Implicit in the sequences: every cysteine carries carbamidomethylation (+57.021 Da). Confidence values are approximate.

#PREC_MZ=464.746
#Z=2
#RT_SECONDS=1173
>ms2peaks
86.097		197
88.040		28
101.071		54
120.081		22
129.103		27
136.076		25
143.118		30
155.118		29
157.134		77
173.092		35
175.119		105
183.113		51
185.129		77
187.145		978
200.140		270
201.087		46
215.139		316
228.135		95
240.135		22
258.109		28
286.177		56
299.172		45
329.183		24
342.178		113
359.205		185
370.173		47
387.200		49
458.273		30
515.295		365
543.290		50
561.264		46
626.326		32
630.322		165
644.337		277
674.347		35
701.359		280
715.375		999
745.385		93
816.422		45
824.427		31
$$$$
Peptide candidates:
1. NLASGVPDR - high
PTMs: none; Formula: C38H65N13O14; Bonds covered: 5 of 8; Specificity: one end was not made by the enzyme; Residues whose order the peaks leave open: N1-L2, G5-V6, P7-D8
Ions assigned: immonium L/I (86.097), immonium D (88.040), y1 (175.119), a2 (200.140), b2 (228.135), b3 (299.172), LASG internal (329.183), y7-H2O²⁺ (342.178), y3-NH3 (370.173), y3 (387.200), y5 (543.290), y6 (630.322), y7 (701.359)

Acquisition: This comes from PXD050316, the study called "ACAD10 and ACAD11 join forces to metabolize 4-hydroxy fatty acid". The sample material stems from Homo sapiens. Sample details: material: cell lysate affinity pull-down; extract: anti-HA pull-down. Proteolysis was carried out with trypsin. Which instrument and fragmentation? Orbitrap Fusion Lumos and HCD.